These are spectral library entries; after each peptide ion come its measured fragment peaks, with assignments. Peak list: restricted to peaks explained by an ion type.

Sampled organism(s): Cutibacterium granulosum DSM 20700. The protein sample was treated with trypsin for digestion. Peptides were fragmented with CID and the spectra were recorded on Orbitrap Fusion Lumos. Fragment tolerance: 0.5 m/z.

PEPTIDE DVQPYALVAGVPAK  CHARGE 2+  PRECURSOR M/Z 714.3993
{215.1, 6} = b2
{315.2, 69} = y3
{325.2, 2} = b3-H2O
{343.1, 25} = b3
{414.3, 15} = y4
{415.4, 4} = y4 isotope
{471.3, 17} = y5
{472.3, 3} = y5 isotope
{542.3, 18} = y6
{586.3, 2} = b5-NH3
{603.3, 4} = b5
{604.3, 2} = b5 isotope
{607.6, 29} = y12++
{641.4, 11} = y7
{642.5, 3} = y7 isotope
{674.3, 9} = b6
{705.7, 15} = p-H2O++
{754.6, 12} = y8
{755.5, 3} = y8 isotope
{787.4, 10} = b7
{788.4, 3} = b7 isotope
{825.5, 6} = y9
{826.6, 2} = y9 isotope
{886.5, 14} = b8
{887.6, 6} = b8 isotope
{939.4, 2} = b9-H2O
{957.5, 13} = b9
{958.5, 4} = b9 isotope
{1014.6, 14} = b10
{1015.5, 5} = b10 isotope
{1085.7, 100} = y11
{1086.7, 44} = y11 isotope
{1095.7, 2} = b11-H2O
{1113.7, 71} = b11
{1114.7, 32} = b11 isotope
{1213.8, 3} = y12
Assignment confidence: 99%

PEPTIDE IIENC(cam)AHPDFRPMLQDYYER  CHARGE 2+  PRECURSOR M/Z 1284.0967
{467.2, 3} = y3
{630.3, 47} = y4 or b5
{728.4, 2} = y5-NH3
{745.3, 4} = y5
{810.5, 12} = a7
{838.5, 33} = b7
{839.5, 14} = b7 isotope
{873.4, 2} = y6
{986.5, 3} = y7
{1033.5, 7} = b9-NH3
{1034.6, 5} = b9-NH3 isotope
{1050.6, 100} = b9
{1051.6, 62} = b9 isotope
{1106.9, 20} = y17++
{1197.7, 9} = b10
{1198.7, 4} = b10 isotope
{1214.7, 17} = y9
{1215.7, 8} = y9 isotope
{1325.7, 6} = a11
{1499.8, 15} = y11-H2O
{1500.8, 24} = y11-NH3
{1501.8, 10} = y11-NH3 isotope
{1517.9, 73} = y11
{1712.9, 7} = y13-NH3
{1713.9, 5} = y13-NH3 isotope
{1729.9, 3} = y13
{1730.9, 2} = y13 isotope
{1938.0, 22} = y15 or b16
Assignment confidence: 99%

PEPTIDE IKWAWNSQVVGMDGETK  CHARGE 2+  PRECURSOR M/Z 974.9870
{434.2, 21} = y4
{499.4, 9} = b4
{549.4, 12} = y5
{680.4, 16} = y6
{737.4, 39} = y7
{738.3, 23} = y7 isotope
{761.4, 100} = y14++
{799.5, 8} = b6
{836.4, 43} = y8
{837.4, 24} = y8 isotope
{935.5, 8} = y9
{1096.6, 8} = b9-NH3
{1113.7, 13} = b9
{1114.7, 8} = b9 isotope
{1150.6, 16} = y11
{1195.7, 31} = b10-NH3
{1212.7, 36} = b10
{1264.6, 29} = y12
{1265.8, 11} = y12 isotope
{1450.8, 21} = y13
{1451.8, 17} = y13 isotope
{1521.9, 13} = y14
{1702.0, 9} = b15
{1707.8, 18} = y15
{1708.9, 14} = y15 isotope
Assignment confidence: 99%